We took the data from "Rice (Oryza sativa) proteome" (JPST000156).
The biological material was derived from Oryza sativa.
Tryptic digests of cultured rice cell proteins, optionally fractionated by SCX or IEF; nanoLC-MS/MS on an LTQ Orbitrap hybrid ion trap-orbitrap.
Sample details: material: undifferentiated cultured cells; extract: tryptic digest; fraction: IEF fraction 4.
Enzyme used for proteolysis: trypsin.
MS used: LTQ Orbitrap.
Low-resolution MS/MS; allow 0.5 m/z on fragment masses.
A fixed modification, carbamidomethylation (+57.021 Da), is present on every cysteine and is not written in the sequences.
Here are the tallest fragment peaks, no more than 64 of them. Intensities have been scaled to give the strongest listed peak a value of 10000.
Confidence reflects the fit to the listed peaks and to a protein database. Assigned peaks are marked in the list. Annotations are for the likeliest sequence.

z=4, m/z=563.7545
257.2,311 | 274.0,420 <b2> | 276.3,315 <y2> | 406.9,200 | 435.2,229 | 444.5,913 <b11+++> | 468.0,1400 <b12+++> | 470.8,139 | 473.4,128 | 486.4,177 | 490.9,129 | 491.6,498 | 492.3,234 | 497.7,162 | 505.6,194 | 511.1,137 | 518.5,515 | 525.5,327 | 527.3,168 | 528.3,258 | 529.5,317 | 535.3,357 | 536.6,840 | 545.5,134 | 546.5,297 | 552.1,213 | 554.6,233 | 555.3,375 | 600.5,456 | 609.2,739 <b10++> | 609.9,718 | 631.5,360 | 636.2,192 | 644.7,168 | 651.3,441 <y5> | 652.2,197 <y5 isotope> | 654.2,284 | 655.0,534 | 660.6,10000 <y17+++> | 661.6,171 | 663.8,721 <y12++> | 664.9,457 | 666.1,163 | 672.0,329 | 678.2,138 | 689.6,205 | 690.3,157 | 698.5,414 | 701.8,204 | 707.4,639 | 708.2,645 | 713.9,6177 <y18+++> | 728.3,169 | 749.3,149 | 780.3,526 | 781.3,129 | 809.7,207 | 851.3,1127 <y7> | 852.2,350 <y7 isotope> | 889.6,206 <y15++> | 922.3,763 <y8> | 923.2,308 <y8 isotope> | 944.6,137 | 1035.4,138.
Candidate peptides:
#1 LCSNCYKPGHLAAECTNEK: 99%
Mods: only the fixed ones | Calculated monoisotopic mass: 2250.9820 Da | Mass error: +3.1 ppm | Explained intensity: 63% | Bonds covered: 9 of 18 | Source protein: Os10g0545300 protein (Os10g0545300, Q0IVZ4) | Location: 123-141 | Protein's organism: Oryza sativa